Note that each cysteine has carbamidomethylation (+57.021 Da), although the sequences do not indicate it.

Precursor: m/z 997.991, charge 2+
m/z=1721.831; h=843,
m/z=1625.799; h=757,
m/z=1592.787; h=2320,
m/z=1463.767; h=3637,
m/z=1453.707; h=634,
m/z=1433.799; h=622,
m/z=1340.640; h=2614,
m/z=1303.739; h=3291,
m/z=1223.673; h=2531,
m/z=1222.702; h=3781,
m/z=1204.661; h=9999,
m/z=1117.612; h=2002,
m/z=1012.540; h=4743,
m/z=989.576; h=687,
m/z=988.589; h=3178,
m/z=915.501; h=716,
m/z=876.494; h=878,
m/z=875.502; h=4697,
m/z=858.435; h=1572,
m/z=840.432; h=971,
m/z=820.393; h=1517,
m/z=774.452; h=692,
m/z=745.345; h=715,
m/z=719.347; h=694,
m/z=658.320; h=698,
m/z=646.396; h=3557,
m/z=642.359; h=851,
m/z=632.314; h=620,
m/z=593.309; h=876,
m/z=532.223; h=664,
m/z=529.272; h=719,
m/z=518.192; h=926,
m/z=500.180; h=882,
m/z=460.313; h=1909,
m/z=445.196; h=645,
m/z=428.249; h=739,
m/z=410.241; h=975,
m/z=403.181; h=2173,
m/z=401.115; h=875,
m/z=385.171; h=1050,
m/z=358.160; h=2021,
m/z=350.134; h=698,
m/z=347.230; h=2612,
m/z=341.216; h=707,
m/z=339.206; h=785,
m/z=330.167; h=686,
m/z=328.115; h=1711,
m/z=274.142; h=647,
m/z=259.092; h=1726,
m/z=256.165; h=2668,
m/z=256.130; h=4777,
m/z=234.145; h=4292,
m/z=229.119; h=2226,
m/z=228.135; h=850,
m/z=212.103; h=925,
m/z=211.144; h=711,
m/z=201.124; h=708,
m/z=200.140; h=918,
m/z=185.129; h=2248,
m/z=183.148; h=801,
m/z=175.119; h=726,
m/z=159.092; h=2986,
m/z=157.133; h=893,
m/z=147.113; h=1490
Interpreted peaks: {"y1": 147.113, "y2": 234.145, "y3": 347.230, "y4": 460.313, "y5": 646.396, "y6": 774.452, "y7": 875.502, "y8": 988.589, "y9": 1117.612, "y10": 1204.661, "y11": 1303.739, "y12": 1463.767, "y13": 1592.787, "y14": 1721.831, "b3": 274.142, "b4": 403.181, "b5": 532.223, "b3-18": 256.130, "b4-18": 385.171, "IS internal": 201.124, "VE internal": 229.119, "EE internal": 259.092, "SEI internal": 330.167, "VEE internal": 358.160, "SVEE internal": 445.196, "VEEC internal": 518.192, "W immonium": 159.092}
Plausible peptides:
1. SSVEECVSEITQWLISK: 0.99
Modified residues: only the fixed ones
Theoretical neutral mass: 1993.9667 Da
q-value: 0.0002
Precursor neutral mass: 1993.967 Da
Order taken from the database: S1-V3

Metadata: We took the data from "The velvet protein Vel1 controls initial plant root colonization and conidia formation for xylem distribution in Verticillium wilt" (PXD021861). The material is from Verticillium dahliae JR2. The protease here was trypsin. Spectra were acquired on Q Exactive HF. Fragments with a clear isotope pattern were recalculated as singly charged ions.